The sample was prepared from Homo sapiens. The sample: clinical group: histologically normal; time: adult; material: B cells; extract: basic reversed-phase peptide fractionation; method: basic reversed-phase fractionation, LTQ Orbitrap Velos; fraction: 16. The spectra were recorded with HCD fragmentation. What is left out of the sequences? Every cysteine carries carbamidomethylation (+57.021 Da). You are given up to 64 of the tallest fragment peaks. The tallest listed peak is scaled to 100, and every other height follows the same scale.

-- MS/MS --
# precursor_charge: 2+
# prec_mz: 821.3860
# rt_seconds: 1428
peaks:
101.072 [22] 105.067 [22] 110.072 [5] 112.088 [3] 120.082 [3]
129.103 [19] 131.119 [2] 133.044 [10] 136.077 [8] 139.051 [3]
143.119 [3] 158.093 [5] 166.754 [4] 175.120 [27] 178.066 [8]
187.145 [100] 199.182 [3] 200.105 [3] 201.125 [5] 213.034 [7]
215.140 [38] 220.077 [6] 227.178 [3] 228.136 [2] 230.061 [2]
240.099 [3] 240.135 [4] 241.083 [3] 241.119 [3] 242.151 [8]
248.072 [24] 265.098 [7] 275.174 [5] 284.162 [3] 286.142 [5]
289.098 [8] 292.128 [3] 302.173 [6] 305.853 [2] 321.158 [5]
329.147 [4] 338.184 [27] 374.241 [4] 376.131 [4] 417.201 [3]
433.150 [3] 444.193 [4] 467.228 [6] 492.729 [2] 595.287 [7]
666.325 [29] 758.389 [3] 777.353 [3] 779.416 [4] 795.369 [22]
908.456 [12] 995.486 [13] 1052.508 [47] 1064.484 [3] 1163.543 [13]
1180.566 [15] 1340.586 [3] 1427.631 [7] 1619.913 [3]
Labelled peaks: 175.120 (y1), 338.184 (y2), 467.228 (y3), 595.287 (y4), 666.325 (y5), 795.369 (y6), 908.456 (y7), 995.486 (y8), 1052.508 (y9), 1180.566 (y10), 1427.631 (y12), 215.140 (b2), 302.173 (b3), 158.093 (y1-NH3), 321.158 (y2-NH3), 777.353 (y6-H2O), 1163.543 (y10-NH3), 284.162 (b3-H2O), 444.193 (b4-H2O), 187.145 (a2), 200.105 (int AQ), 201.125 (int LS), 220.077 (int SC-CO), 230.061 (int SC-H2O), 248.072 (int SC), 289.098 (int CQ), 329.147 (int EAQ), 376.131 (int SCQ), 433.150 (int SCQG), 101.072 (imm(Q)), 112.088 (imm(R-NH3)), 133.044 (imm(C(cam))), 136.077 (imm(Y))
Top hit: TLSCQGSLEAQEYR (high, 99%)
Modifications: only the fixed ones
Elemental formula: C67H108N20O26S
Calculated mass: 1640.7464 Da
Precursor mass error: +6.7 ppm
Source protein: Leukocyte immunoglobulin-like receptor subfamily B member 2 (LILRB2, Q8N423)
Position in protein: 46-59
Residues whose order the peaks leave open: T1-L2